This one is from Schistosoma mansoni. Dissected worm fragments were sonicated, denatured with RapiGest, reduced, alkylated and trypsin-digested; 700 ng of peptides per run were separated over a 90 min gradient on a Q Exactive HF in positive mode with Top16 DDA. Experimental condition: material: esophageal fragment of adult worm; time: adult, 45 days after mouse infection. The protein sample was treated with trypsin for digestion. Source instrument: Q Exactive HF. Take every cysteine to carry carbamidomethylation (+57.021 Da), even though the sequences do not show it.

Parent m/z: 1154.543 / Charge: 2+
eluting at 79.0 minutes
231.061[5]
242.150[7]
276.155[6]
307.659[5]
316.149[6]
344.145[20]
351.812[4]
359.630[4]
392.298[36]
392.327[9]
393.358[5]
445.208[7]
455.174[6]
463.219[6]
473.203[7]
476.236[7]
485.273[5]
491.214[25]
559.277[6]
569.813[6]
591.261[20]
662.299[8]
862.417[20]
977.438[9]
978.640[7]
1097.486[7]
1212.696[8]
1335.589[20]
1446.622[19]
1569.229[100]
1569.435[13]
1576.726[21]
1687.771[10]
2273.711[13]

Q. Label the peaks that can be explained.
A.
y2+ +EK	276.16
y4+ +AE	476.24
y5+ +D	591.26
y6+ +A	662.30
y8+ +SL	862.42
y9+ +D	977.44
y12+ +TEQ	1335.59
y14+ +LQ	1576.73
b2+ +N[+0.9840]D	231.06
b3+ +L	344.15
b4+ +F	491.21
y13-NH3+	1446.62
y15-NH3+	1687.77
b4-H2O+	473.20
a3+	316.15
a4+	463.22
internal LQ	242.15

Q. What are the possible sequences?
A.
1. N[+0.9840]DLFLQLQTEQDSLADAEEK 0.98

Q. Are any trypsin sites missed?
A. Zero missed sites.

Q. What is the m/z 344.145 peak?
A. At m/z 344.145 the ion is b3+, which denotes the first 3 residues (NDL), charge 1+.

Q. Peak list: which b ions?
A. b2, b3 and b4.